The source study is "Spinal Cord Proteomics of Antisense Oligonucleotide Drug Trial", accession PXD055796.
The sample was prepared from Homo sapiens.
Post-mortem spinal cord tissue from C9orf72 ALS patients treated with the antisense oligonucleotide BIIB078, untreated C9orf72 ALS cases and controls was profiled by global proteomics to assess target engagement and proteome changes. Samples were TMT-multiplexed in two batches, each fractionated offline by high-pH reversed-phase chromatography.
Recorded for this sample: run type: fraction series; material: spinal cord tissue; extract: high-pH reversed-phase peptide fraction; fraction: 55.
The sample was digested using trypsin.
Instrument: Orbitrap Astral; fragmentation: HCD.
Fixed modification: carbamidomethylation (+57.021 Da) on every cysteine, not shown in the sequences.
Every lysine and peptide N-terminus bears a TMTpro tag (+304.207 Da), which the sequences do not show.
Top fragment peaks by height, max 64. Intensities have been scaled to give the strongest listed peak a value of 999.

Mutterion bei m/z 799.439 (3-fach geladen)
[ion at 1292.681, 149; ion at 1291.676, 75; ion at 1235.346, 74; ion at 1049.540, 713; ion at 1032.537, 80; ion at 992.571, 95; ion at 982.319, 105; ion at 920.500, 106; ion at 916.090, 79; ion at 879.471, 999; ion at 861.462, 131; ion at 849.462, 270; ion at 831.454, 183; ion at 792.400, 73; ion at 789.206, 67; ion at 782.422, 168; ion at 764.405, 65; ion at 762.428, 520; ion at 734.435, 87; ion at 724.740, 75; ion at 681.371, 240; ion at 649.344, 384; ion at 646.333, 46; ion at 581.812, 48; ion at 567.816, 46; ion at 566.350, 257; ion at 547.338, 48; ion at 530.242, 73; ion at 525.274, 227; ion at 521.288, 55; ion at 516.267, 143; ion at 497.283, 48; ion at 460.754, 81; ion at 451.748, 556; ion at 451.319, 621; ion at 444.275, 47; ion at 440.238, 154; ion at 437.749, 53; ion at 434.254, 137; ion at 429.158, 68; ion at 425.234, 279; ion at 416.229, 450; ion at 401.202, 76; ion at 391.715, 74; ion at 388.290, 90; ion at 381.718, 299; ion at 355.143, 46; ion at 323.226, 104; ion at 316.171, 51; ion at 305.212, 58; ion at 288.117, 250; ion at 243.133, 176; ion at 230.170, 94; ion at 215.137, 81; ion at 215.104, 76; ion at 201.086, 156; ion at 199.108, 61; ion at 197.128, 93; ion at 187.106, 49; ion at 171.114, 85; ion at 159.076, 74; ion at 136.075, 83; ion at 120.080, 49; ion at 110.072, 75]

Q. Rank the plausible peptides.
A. ESQISAEIELLPTN(+0.98)DK
Certainty: very high

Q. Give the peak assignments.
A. 159.08 SA internal | 171.11 PT-CO internal | 199.11 PT internal | 201.09 AE internal | 215.14 EI-CO internal | 243.13 EI internal | 288.12 SAE internal | 305.21 intact tag | 391.72 y4^2+ | 401.20 ISAE internal | 429.16 PTN(+0.98)D internal | 434.25 b1 | 440.24 y5^2+ | 451.32 y1 | 521.29 b2 | 566.35 y2 | 649.34 b3 | 681.37 y3 | 734.44 a4 | 762.43 b4 | 764.41 y4-H2O | 782.42 y4 | 831.45 b5-H2O | 849.46 b5 | 861.46 y5-H2O | 879.47 y5 | 920.50 b6 | 992.57 y6 | 1049.54 b7 | 1291.68 b9

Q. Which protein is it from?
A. AP-2 complex subunit mu (AP2M1, Q96CW1), residues 363 to 378.

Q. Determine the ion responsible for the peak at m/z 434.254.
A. The identity of the m/z 434.254 peak is b1: the first residue (E), charge 1+.

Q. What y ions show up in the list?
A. y1, y2, y3, y4, y5 and y6.